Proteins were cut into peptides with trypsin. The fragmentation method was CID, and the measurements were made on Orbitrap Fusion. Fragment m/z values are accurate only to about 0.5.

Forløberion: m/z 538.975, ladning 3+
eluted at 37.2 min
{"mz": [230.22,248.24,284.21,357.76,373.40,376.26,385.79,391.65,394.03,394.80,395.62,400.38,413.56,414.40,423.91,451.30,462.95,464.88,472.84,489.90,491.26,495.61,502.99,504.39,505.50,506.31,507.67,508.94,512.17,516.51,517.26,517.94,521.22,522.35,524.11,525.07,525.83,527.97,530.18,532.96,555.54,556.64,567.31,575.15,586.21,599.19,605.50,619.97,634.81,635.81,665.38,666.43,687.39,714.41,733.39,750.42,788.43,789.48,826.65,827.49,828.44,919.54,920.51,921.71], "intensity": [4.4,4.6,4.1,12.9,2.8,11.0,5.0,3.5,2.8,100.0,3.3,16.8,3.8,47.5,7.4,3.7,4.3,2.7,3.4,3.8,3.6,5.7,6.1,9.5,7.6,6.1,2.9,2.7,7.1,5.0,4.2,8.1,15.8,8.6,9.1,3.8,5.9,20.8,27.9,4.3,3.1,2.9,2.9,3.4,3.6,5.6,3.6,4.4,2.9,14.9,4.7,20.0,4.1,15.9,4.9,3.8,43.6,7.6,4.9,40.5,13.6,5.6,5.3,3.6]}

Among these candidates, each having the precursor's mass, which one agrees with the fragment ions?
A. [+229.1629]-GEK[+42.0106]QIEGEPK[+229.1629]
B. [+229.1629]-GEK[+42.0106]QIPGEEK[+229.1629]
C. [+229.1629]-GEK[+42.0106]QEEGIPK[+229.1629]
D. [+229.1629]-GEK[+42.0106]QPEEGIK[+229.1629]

Answer: B
Matched fragment ions of the b and y series: 12 for A, 15 for B, 7 for C and 6 for D.

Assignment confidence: 98%
Assignments:
394.80  y5²⁺
414.40  b5²⁺
788.43  y5
827.49  b5
714.41  b4
828.44  b5 iso1
357.76  b4²⁺
376.26  y1
789.48  y5 iso1
451.30  y6²⁺
491.26  b7²⁺